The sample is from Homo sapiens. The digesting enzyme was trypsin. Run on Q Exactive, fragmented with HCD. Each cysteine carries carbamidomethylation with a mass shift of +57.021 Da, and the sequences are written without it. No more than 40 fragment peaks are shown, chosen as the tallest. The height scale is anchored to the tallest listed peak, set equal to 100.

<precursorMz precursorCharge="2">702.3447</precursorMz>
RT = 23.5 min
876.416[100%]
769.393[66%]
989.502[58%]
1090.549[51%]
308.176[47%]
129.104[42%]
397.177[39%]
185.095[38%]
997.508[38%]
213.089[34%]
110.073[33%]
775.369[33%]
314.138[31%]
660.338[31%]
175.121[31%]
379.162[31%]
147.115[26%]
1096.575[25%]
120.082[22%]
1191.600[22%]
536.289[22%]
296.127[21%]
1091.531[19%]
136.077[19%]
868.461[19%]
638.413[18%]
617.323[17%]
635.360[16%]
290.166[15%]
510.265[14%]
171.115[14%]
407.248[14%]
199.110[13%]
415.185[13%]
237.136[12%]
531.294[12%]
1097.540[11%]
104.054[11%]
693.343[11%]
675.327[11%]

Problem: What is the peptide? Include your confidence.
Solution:
#1 DPTTLTDEEINR, probability 99%

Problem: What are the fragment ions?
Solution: y1+ 175.121, y4+ 531.294, y5+ 660.338, y6+ 775.369, y7+ 876.416, y8+ 989.502, y9+ 1090.549, y10+ 1191.600, b2+ 213.089, b3+ 314.138, b4+ 415.185, b3-H2O+ 296.127, b4-H2O+ 397.177, b5-H2O+ 510.265, a2+ 185.095, parent-H2O++ 693.343, internal-PT-CO 171.115, internal-PT 199.110

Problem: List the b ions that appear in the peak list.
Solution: b2, b3 and b4.

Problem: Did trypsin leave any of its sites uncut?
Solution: No site was missed.

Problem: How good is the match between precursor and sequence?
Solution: theoretical_mz=702.3361; error=+12.3 ppm.

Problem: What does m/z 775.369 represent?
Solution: Identity of m/z 775.369: y6+ - the last 6 residues (DEEINR), charge 1+.